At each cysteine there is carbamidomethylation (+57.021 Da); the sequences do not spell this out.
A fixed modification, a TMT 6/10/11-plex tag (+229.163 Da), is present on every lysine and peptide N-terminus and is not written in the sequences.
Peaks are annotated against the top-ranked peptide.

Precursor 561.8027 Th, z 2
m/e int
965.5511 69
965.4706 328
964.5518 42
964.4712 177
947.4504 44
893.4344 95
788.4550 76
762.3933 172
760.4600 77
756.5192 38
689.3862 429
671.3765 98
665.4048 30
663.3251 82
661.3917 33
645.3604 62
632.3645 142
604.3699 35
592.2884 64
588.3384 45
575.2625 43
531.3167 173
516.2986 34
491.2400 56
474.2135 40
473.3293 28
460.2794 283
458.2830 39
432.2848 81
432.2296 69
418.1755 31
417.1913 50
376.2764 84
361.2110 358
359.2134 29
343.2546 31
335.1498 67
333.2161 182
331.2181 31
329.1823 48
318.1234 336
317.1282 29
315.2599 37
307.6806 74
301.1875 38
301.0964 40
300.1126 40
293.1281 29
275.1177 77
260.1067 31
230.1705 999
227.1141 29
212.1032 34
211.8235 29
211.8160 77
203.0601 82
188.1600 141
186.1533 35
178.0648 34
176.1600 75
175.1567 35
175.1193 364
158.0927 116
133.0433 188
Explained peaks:
175.12,y1 +R
335.15,y2 +C
491.24,y4 +GV
592.29,y5 +T
663.33,y6 +A
762.39,y7 +V
361.21,b1 +M
460.28,b2 +V
531.32,b3 +A
632.36,b4 +T
689.39,b5 +G
788.46,b6 +V
158.09,y1-NH3
318.12,y2-NH3
417.19,y3-NH3
474.21,y4-NH3
575.26,y5-NH3
671.38,b5-H2O
333.22,a1
432.28,a2
604.37,a4
661.39,a5
760.46,a6
260.11,int. VC
317.13,int. GVC
329.18,int. VATG
418.18,int. TGVC
133.04,Imm-C(cam)
230.17,whole tag
Leading candidate: MVATGVCR
P(correct): 99%
Modifications: only the fixed ones
Calculated monoisotopic mass: 1121.5888 Da
Intensity explained: 68%
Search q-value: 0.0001
From protein: Alcohol dehydrogenase 1 (Adh1, P00329)
Protein positions: 41-48
Taxon: Mus musculus
Order not shown by the fragments: none

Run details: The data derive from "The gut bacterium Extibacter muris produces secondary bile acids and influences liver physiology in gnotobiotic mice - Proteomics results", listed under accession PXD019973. Derived from Mus musculus. Sample details: material: liver. Digestion enzyme: trypsin. Spectra from Q Exactive HF.